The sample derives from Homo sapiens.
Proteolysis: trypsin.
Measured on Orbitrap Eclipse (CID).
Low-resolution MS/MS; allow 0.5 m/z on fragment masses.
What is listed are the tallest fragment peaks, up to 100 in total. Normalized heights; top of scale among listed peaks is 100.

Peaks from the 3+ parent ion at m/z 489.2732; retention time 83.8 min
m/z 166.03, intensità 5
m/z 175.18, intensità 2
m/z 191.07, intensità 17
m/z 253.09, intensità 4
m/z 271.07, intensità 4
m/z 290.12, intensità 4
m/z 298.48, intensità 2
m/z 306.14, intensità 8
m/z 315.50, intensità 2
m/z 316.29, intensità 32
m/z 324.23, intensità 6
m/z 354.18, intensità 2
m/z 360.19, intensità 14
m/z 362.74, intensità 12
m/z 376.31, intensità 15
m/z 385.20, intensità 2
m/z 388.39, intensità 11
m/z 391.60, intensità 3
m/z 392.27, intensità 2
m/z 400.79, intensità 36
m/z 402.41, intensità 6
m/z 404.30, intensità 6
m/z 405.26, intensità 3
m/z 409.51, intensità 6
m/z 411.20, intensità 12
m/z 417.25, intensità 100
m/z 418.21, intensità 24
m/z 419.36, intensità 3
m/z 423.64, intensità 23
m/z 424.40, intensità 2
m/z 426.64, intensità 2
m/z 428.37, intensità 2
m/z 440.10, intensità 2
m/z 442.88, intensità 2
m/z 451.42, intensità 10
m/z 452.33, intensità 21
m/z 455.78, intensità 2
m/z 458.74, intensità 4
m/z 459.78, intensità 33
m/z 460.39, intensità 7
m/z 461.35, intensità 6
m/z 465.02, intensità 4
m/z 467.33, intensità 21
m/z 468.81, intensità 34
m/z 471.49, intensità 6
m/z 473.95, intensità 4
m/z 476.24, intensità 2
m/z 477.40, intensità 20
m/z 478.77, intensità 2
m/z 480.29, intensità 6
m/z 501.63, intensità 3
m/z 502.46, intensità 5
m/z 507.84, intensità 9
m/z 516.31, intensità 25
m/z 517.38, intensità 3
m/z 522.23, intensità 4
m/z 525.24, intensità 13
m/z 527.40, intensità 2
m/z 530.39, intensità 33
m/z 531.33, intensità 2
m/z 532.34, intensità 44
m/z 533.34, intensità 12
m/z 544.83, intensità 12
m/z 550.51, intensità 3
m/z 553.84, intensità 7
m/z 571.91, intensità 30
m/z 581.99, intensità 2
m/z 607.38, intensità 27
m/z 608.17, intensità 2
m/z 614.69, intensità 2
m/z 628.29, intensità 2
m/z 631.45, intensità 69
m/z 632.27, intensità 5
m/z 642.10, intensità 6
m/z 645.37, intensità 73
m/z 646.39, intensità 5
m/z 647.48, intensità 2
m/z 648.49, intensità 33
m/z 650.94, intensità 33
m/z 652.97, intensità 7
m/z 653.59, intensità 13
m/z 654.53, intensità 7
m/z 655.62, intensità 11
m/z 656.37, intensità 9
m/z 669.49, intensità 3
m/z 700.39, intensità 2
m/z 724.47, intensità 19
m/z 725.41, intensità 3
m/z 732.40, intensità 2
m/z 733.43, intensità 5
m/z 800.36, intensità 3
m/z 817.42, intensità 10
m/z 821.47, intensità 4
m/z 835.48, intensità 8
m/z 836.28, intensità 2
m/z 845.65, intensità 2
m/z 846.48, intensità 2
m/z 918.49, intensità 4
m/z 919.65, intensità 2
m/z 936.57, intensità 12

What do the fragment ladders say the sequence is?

The precursor, m/z 489.2732 with charge state 3+, has neutral mass 1464.798 Da.

The y series goes from the C-terminus, and its starting value is water plus a proton (19.018):
y1 175.18: +156.16 = R
y3 360.19: +185.01 = a gap (could be A + N, or G + Q, in either order)
y4 417.25: +57.06 = G
y5 530.39: +113.14 = L/I
y6 645.37: +114.98 = D
y ion 835.48: +190.11 = a gap (residues unknown)
End of the y ladder to MH+: 630.33 = perhaps Y + Y, after taking off the terminal +304.21

With a proton (1.007) as the starting point, the b ladder from the N-terminus reads:
b2 532.34: +531.33 = a gap (could be A + R, or L/I + N, or Q + V, after taking off the terminal +304.21, in either order)
b3 631.45: +99.11 = V
b ion 821.47: +190.02 = a gap (residues unknown)
b ion 936.57: +115.10 = D

These steps get as far as (531.33 Da)V(190.02 Da)DLG(185.01 Da)R, leaving the gaps open. L is written for L/I.

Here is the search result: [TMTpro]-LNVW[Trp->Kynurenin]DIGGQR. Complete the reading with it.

- [TMTpro]-LN: calculated 531.334, observed 531.33
- W[Trp->Kynurenin]: calculated 190.074, observed 190.02
- GQ: calculated 185.080, observed 185.01
Its calculated mass is 1464.801 Da, and the precursor gives 1464.798.

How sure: 0.90
Fragment assignments: 175.18 -> y1 | 360.19 -> y3 | 417.25 -> y4 | 530.39 -> y5 | 645.37 -> y6 | 835.48 -> y7 | 532.34 -> b2 | 631.45 -> b3 | 316.29 -> b3^2 | 821.47 -> b4 | 936.57 -> b5 | 468.81 -> b5^2 | 553.84 -> b7^2 | 817.42 -> y7-H2O | 918.49 -> b5-H2O | 459.78 -> b5-H2O^2 | 544.83 -> b7-H2O^2 | 525.24 -> b6^2 or y9^2 | 531.33 -> y5+i | 533.34 -> b2+i | 632.27 -> b3+i | 836.28 -> y7+i | 919.65 -> b5-H2O+i